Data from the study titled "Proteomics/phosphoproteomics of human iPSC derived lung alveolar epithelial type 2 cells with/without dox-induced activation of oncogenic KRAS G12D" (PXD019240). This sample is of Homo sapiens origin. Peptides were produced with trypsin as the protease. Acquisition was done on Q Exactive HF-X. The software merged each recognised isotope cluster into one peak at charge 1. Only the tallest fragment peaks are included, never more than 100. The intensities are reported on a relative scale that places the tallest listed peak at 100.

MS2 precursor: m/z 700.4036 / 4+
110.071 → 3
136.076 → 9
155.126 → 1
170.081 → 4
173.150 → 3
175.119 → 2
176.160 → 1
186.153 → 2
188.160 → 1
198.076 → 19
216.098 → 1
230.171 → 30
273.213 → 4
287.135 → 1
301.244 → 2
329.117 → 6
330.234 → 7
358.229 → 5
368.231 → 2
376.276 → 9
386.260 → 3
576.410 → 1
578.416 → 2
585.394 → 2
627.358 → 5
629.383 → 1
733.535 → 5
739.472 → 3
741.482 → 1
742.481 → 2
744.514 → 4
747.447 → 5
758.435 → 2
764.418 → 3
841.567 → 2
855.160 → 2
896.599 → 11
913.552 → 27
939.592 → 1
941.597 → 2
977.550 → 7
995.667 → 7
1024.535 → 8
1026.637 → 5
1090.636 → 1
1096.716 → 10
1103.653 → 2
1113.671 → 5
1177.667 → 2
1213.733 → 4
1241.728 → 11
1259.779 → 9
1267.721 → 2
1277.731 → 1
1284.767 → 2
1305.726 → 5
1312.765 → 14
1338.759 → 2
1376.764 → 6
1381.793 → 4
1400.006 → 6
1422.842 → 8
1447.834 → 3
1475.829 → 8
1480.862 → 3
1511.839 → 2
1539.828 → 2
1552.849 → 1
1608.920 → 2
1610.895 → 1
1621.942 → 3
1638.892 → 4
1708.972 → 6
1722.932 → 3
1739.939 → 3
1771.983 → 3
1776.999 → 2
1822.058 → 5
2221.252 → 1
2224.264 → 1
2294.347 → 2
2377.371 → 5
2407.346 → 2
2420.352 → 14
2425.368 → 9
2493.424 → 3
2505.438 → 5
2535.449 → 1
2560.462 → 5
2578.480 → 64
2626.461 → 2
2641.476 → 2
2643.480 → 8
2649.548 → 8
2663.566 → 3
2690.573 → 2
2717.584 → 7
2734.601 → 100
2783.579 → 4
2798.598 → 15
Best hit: [TMT6plex]-QM[Oxidation]K[TMT6plex]DISQAYYTVYK[TMT6plex]K[TMT6plex] (99%)
Mass error: -0.2 ppm
Backbone bonds with an ion: 13 of 14
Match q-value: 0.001
Protein: Annexin A3 (ANXA3, P12429)
Residues: 124-138
Protein's organism: Homo sapiens
Explained peaks: 376.276 y(1), 733.535 y(2), 896.599 y(3), 995.667 y(4), 1096.716 y(5), 1259.779 y(6), 1422.842 y(7), 747.447 y(8)^2+, 1621.942 y(9), 1708.972 y(10), 1822.058 y(11), 2294.347 y(13), 358.229 b(1), 977.550 b(4), 1090.636 b(5), 1177.667 b(6), 1305.726 b(7), 1376.764 b(8), 1539.828 b(9), 2377.371 y(14)-CH4SO, 913.552 b(4)-CH4SO, 1026.637 b(5)-CH4SO, 1113.671 b(6)-CH4SO, 1241.728 b(7)-CH4SO, 1312.765 b(8)-CH4SO, 1475.829 b(9)-CH4SO, 1638.892 b(10)-CH4SO, 1739.939 b(11)-CH4SO, 1024.535 b(13)-H2O^2+, 330.234 a(1), 1277.731 a(7), 1511.839 a(9), 2798.598 precursor, 287.135 internal SQA, 136.076 imm Y, 230.171 intact tag